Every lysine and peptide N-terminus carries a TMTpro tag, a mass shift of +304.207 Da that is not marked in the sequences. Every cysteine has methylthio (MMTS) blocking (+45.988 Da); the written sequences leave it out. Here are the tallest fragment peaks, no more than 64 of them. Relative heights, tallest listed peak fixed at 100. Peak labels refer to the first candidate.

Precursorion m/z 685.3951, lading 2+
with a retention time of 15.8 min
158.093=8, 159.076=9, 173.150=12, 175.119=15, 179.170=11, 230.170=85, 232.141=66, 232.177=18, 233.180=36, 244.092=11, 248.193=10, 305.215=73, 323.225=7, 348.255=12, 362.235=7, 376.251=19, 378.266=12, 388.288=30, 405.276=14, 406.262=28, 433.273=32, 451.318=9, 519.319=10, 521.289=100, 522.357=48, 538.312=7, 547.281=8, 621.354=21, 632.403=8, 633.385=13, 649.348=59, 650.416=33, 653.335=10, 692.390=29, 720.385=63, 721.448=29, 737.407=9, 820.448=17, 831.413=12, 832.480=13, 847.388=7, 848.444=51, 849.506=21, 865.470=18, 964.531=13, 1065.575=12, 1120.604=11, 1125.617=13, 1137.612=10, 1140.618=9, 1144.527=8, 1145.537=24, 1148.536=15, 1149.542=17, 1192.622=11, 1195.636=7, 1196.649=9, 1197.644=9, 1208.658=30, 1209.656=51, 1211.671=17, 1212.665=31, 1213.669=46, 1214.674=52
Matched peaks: 522.36: y2, 650.42: y3, 721.45: y4, 849.51: y5, 964.53: y6, 406.26: b1, 521.29: b2, 649.35: b3, 720.39: b4, 848.44: b5, 632.40: y3-H2O, 633.39: y3-NH3, 832.48: y5-NH3, 831.41: b5-NH3, 378.27: a1, 621.35: a3, 692.39: a4, 820.45: a5, 305.22: intact tag
Leading candidate: TDQAQKA 0.98
PTMs: only the fixed ones | Formula: C46[13C]14H102N12[15N]4O19 | Bond coverage: 5 of 6 | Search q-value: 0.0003 | Neutral mass: 1368.776 Da | Peptide ends: one end was not made by the enzyme

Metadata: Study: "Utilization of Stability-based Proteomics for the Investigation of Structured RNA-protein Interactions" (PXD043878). The analysed material came from Homo sapiens. Sample conditions: strain: LNCaP; material: nuclear lysate. The digest was prepared with trypsin. The measurements used Orbitrap Exploris 480 as the mass spectrometer and HCD for fragmentation.